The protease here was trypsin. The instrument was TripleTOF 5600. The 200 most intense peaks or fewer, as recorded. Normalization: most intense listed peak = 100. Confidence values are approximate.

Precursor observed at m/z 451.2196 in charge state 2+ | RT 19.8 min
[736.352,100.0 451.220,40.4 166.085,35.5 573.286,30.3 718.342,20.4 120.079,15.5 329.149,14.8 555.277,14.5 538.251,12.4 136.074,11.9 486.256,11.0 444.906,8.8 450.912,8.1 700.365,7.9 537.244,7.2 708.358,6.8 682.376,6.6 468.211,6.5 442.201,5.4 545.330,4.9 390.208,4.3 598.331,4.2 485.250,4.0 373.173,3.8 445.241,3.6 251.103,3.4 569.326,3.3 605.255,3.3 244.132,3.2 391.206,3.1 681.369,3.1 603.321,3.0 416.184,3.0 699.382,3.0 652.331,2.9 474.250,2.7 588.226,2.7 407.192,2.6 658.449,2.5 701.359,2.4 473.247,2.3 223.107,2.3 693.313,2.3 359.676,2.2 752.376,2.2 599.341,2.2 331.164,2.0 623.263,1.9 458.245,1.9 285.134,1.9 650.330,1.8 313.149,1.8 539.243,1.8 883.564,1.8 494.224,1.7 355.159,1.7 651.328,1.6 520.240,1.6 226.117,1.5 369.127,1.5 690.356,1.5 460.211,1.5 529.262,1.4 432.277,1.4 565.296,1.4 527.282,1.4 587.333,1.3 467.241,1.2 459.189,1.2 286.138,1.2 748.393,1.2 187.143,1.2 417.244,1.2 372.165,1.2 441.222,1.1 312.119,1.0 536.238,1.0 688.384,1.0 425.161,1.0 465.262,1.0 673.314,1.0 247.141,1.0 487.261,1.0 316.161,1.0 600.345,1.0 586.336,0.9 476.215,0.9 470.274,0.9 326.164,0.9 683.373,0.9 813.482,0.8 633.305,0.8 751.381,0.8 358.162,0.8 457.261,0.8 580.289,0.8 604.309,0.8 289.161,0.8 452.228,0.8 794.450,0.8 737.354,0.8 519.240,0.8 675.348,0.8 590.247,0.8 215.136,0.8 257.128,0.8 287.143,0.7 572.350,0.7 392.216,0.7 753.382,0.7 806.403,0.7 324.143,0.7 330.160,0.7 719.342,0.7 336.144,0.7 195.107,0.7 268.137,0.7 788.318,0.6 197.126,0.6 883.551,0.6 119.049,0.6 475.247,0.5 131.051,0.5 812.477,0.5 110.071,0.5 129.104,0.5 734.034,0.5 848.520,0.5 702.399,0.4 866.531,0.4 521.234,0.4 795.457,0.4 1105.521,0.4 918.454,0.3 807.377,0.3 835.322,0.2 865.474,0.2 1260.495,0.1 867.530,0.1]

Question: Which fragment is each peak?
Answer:
166.085  y1
329.149  y2
416.184  y3
529.262  y4
244.132  b2
373.173  b3
486.256  b4
573.286  b5
736.352  b6
226.117  b2-H2O
355.159  b3-H2O
555.277  b5-H2O
718.342  b6-H2O
359.676  b6-H2O++
708.358  a6
451.220  precursor++
223.107  internal-SY-CO
251.103  internal-SY
358.162  internal-DEL
120.079  imm F
136.074  imm Y
487.261  b4 M+1
719.342  b6-H2O M+1
737.354  b6 M+1

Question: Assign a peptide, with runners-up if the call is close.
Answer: KDELSYF
Probability: 95%

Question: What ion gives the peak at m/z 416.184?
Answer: m/z 416.184 is y3: the last 3 residues (SYF), charge 1+.